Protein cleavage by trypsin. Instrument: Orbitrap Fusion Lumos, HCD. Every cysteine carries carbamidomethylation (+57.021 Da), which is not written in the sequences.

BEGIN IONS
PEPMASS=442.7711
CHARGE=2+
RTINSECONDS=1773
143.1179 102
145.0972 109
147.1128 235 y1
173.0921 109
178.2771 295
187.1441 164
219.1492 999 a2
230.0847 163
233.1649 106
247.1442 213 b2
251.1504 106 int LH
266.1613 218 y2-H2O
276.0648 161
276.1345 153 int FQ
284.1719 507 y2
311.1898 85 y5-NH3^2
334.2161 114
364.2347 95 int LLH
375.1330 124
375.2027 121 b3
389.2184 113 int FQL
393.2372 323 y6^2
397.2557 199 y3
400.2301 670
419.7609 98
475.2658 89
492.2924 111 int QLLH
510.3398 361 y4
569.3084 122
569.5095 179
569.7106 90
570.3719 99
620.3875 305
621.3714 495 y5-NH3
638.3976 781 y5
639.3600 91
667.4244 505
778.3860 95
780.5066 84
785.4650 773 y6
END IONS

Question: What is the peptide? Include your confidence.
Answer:
1) VFQLLHK (99%)